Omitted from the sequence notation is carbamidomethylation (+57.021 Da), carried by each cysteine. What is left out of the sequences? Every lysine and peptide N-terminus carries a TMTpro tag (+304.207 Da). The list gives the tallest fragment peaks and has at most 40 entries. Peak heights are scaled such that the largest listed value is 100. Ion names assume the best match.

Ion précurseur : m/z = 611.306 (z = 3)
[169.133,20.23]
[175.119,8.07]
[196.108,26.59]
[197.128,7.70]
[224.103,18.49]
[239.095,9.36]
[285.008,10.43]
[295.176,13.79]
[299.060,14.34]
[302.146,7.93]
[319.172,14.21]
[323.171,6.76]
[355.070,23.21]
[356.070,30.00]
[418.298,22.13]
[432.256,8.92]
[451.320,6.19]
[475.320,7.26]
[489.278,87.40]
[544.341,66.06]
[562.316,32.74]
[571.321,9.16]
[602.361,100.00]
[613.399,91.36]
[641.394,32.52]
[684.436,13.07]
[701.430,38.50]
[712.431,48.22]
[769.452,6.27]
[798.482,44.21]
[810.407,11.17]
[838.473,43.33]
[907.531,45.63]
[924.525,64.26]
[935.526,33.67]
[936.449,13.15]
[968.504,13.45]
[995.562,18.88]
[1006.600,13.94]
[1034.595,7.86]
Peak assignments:
y1	175.119
y3	319.172
y4	432.256
y5	489.278
y6	602.361
y7	701.430
y8	798.482
b1	418.298
b2	475.320
b5	810.407
y3-17	302.146
y10-98	924.525
y11-98	995.562
b3-98	544.341
b4-98	641.394
b5-98	712.431
b6-98	769.452
b7-98	936.449
internal PV-28	169.133
internal PV	197.128
Top hit: LGS(ph)PAGS(ph)PVLGISGR
Conf.: firm
Other contenders: none
Monoisotopic mass: 1830.8967 Da
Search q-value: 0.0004
Residues the ladder does not order: S3-A5, G6-S7, S13-G14

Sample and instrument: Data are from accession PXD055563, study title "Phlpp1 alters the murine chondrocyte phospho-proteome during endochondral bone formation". Organism(s): Mus musculus. Recorded for this sample: material: chondrocytes; extract: phosphopeptide enriched (Fe-NTA); fraction: 07. The protease here was trypsin. The mass spectrometer used for acquisition was Orbitrap Fusion Lumos.